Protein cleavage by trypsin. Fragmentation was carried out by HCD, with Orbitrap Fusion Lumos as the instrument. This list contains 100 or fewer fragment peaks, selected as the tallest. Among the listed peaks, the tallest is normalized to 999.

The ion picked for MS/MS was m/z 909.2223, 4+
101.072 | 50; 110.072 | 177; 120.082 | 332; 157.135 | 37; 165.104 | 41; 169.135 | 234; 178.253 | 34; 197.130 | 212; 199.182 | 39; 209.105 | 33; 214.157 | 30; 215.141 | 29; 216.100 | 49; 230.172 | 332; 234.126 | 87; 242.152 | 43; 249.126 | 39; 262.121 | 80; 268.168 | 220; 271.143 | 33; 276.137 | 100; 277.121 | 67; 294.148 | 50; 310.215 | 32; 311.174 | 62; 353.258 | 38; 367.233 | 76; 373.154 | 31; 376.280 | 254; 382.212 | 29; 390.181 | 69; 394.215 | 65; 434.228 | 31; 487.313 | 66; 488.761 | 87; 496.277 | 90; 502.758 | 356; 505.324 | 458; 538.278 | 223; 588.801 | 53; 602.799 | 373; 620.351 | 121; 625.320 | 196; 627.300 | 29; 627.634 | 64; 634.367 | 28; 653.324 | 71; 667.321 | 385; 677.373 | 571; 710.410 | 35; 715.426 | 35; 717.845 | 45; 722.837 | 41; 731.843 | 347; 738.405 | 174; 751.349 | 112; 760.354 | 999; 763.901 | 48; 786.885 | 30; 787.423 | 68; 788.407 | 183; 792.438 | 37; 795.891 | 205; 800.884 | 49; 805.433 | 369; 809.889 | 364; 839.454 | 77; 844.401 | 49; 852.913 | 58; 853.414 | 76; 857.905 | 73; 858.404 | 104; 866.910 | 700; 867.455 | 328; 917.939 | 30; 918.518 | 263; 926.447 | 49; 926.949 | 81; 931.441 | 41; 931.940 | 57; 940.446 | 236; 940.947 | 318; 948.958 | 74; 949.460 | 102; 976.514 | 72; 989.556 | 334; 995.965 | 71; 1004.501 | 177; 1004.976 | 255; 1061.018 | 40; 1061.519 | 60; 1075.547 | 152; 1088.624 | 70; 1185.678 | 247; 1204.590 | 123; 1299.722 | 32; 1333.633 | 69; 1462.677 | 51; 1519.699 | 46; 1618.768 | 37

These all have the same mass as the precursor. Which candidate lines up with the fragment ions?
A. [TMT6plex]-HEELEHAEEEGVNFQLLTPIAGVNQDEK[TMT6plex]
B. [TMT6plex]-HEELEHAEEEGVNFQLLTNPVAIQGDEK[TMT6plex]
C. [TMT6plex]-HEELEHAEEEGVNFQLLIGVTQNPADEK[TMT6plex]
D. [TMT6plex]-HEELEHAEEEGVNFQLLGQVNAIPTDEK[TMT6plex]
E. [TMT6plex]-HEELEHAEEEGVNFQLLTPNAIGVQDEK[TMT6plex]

Final answer: B, [TMT6plex]-HEELEHAEEEGVNFQLLTNPVAIQGDEK[TMT6plex].

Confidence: 0.99
What each peak is: 376.28 y1 | 505.32 y2 | 620.35 y3 | 677.37 y4 | 805.43 y5 | 918.52 y6 | 989.56 y7 | 1088.62 y8 | 1185.68 y9 | 1299.72 y10 | 367.23 b1 | 496.28 b2 | 625.32 b3 | 738.41 b4 | 867.46 b5 | 434.23 b5^2 | 1004.50 b6 | 502.76 b6^2 | 1075.55 b7 | 538.28 b7^2 | 1204.59 b8 | 602.80 b8^2 | 1333.63 b9 | 667.32 b9^2 | 1462.68 b10 | 731.84 b10^2 | 1519.70 b11 | 760.35 b11^2 | 1618.77 b12 | 809.89 b12^2 | 866.91 b13^2 | 940.45 b14^2 | 627.30 b14^3 | 1061.02 b16^2 | 487.31 y2-H2O | 787.42 y5-H2O | 788.41 y5-NH3 | 394.22 y5-H2O^2 | 722.84 b10-H2O^2 | 751.35 b11-H2O^2 | 800.88 b12-H2O^2 | 857.91 b13-H2O^2 | 858.40 b13-NH3^2 | 931.44 b14-H2O^2 | 931.94 b14-NH3^2 | 995.97 b15-NH3^2 | 710.41 a4 | 839.45 a5 | 976.51 a6 | 169.14 int(PV-CO) | 197.13 int(PV) | 209.11 int(HA) | 214.16 int(QL-CO) | 215.14 int(LT) | 216.10 int(TN) | 234.13 int(NF-CO) | 242.15 int(QL) | 262.12 int(NF) | 268.17 int(PVA) | 271.14 int(GVN) | 276.14 int(FQ) | 311.17 int(NPV) | 382.21 int(NPVA) | 390.18 int(NFQ) | 101.07 imm(Q) | 110.07 imm(H) | 120.08 imm(F) | 230.17 intact tag | 627.63 b14^3 M+1 | 940.95 b14^2 M+1 | 1061.52 b16^2 M+1